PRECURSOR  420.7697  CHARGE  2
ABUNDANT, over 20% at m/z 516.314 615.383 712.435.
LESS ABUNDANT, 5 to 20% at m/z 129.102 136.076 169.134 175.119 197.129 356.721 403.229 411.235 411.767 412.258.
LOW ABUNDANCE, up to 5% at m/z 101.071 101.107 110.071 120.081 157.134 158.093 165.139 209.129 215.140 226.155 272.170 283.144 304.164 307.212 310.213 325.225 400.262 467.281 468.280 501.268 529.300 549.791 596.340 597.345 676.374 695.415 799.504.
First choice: KPVLVER
Estimated confidence: 99%
Theoretical neutral mass: 839.5229 Da; Precursor error: +2.3 ppm; Intensity explained: 78%; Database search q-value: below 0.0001; Observed mass: 839.525 Da; Order taken from the database: none
Matched peaks:
101.107  a1
158.093  y1-NH3
169.134  PV-CO internal
175.119  y1
197.129  PV internal
209.129  b2-NH3
226.155  b2
304.164  y2
307.212  b3-H2O
310.213  PVL internal
325.225  b3
356.721  y6^2
403.229  y3
411.767  prec-H2O^2
412.258  prec-NH3^2
516.314  y4
615.383  y5
695.415  y6-NH3
712.435  y6

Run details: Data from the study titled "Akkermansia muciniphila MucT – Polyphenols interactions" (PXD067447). Biological source: Akkermansia muciniphila ATCC BAA-835. Recorded for this sample: strain: MucT (ATCC BAA-835); material: cells; medium: basal medium; treatment: vehicle control; time: 12 h. The enzyme used for digestion was trypsin. MS instrument: Orbitrap Exploris 480 | fragmentation: HCD.